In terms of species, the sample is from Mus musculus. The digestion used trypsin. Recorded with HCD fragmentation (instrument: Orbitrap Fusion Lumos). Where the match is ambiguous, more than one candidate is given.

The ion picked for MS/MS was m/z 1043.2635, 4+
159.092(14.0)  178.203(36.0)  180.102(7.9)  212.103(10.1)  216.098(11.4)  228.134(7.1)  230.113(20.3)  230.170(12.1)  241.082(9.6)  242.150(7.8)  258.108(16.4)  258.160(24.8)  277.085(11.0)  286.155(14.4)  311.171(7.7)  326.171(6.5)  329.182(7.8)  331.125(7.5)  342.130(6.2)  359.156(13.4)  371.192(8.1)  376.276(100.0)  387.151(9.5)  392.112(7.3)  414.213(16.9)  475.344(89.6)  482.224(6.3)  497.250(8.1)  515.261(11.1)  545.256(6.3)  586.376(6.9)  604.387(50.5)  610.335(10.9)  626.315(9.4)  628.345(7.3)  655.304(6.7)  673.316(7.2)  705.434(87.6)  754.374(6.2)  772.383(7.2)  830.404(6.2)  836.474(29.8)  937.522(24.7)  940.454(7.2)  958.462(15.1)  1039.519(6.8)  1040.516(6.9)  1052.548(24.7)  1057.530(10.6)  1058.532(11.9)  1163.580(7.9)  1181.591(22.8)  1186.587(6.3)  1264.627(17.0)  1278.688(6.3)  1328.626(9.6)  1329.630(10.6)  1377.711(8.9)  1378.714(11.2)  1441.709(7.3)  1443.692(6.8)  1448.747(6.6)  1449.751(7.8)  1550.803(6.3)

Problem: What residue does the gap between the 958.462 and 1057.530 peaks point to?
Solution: Spacing 99.068 -> valine (V), residue mass 99.068.

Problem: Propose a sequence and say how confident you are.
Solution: WVQTLSDQVQEELQSSQVTQELTALM(ox)EDTMTEVK(tmt)
Conf.: 99%
Next best: none

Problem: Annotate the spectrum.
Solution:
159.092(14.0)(immonium W)  178.203(36.0)(none)  180.102(7.9)(none)  212.103(10.1)(internal QT-H2O)  216.098(11.4)(internal QS)  228.134(7.1)(internal VQ)  230.113(20.3)(internal QT)  230.170(12.1)(tag ion)  241.082(9.6)(none)  242.150(7.8)(internal LQ)  258.108(16.4)(internal QE)  258.160(24.8)(a2)  277.085(11.0)(internal M(ox)E)  286.155(14.4)(b2)  311.171(7.7)(internal VQT-H2O)  326.171(6.5)(none)  329.182(7.8)(internal VQT)  331.125(7.5)(internal SDQ)  342.130(6.2)(none)  359.156(13.4)(internal TQE)  371.192(8.1)(internal ELQ)  376.276(100.0)(y1)  387.151(9.5)(internal QEE)  392.112(7.3)(internal M(ox)ED)  414.213(16.9)(b3)  475.344(89.6)(y2)  482.224(6.3)(none)  497.250(8.1)(b4-H2O)  515.261(11.1)(b4)  545.256(6.3)(none)  586.376(6.9)(y3-H2O)  604.387(50.5)(y3)  610.335(10.9)(b5-H2O)  626.315(9.4)(none)  628.345(7.3)(b5)  655.304(6.7)(none)  673.316(7.2)(none)  705.434(87.6)(y4)  754.374(6.2)(none)  772.383(7.2)(none)  830.404(6.2)(b7)  836.474(29.8)(y5)  937.522(24.7)(y6)  940.454(7.2)(b8-H2O)  958.462(15.1)(b8)  1039.519(6.8)(b9-H2O)  1040.516(6.9)(b9-H2O isotope)  1052.548(24.7)(y7)  1057.530(10.6)(b9)  1058.532(11.9)(b9 isotope)  1163.580(7.9)(y8-H2O)  1181.591(22.8)(y8)  1186.587(6.3)(none)  1264.627(17.0)(y9-CH4SO)  1278.688(6.3)(none)  1328.626(9.6)(y9)  1329.630(10.6)(y9 isotope)  1377.711(8.9)(y10-CH4SO)  1378.714(11.2)(y10-CH4SO isotope)  1441.709(7.3)(y10)  1443.692(6.8)(none)  1448.747(6.6)(y11-CH4SO)  1449.751(7.8)(y11-CH4SO isotope)  1550.803(6.3)(none)

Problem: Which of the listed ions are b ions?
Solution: b2, b3, b4, b5, b7, b8 and b9.

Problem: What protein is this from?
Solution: Apolipoprotein E (Apoe, P08226), residues 49 to 82.

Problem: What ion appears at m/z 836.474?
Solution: mz=836.474; ion=y5; description=the last 5 residues (MTEVK), charge 1+

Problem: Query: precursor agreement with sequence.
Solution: Against the calculated m/z of 1043.2631, the error is +0.3 ppm.